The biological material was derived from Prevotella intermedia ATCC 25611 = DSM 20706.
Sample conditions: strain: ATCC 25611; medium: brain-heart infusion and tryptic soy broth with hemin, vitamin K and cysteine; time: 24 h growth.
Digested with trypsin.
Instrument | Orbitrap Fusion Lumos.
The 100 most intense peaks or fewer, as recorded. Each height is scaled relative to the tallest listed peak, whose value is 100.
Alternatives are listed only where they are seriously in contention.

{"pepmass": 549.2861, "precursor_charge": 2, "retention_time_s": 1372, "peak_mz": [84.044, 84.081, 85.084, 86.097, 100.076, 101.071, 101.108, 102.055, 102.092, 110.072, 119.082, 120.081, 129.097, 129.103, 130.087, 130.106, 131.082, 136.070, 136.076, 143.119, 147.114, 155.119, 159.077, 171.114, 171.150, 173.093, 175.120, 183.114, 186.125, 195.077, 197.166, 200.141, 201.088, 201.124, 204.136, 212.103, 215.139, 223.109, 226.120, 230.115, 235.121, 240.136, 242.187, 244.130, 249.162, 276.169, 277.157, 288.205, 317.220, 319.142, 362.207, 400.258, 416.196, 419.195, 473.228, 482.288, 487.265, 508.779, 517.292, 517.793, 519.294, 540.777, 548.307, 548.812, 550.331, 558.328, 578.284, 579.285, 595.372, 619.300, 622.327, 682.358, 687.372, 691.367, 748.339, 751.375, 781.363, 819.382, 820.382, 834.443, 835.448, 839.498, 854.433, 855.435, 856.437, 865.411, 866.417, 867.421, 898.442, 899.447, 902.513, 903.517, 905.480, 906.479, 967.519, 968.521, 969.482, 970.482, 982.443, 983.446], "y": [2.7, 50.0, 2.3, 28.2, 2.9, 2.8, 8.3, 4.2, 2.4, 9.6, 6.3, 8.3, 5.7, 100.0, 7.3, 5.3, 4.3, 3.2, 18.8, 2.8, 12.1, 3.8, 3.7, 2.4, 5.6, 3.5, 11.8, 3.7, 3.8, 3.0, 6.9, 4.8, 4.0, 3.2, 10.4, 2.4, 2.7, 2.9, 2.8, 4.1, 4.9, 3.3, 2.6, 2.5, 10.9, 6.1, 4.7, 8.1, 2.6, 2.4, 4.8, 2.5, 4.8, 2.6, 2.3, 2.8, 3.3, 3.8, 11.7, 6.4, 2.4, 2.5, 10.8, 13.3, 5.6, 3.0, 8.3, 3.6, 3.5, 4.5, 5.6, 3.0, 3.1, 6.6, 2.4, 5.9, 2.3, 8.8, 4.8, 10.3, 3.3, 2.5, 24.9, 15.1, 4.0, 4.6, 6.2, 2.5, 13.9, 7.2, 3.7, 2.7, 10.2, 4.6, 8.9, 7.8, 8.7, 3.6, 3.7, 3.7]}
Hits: {"KAFEASM(+15.99)LGK": "99%"}
Modifications: oxidation on M7
Formula: C48H80N12O15S
Bonds covered: 7 of 9
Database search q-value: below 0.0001
Measured neutral mass: 1096.558 Da
Matched peaks: imm. E-H2O = 84.044, imm. K-NH3 = 84.081, imm. K-NH3 isotope = 85.084, imm. L/I = 86.097, a1 = 101.108, imm. E = 102.055, imm. F = 120.081, y1-H2O = 129.103, y1-NH3 = 130.087, y1-H2O isotope = 130.106, y1 = 147.114, b2-NH3 = 183.114, y2-H2O = 186.125, b2 = 200.141, y2 = 204.136, y3 = 317.220, y4-CH4SO = 400.258, prec-CH4SO^2 = 517.292, prec-CH4SO^2 isotope = 517.793, prec-NH3^2 = 540.777, y6-CH4SO = 558.328, y6 = 622.327, y7-CH4SO = 687.372, y7 = 751.375, b7 = 781.363, y8-CH4SO = 834.443, y8-CH4SO isotope = 835.448, y8 = 898.442, y8 isotope = 899.447, y9-CH4SO = 905.480, y9-CH4SO isotope = 906.479, y9 = 969.482, y9 isotope = 970.482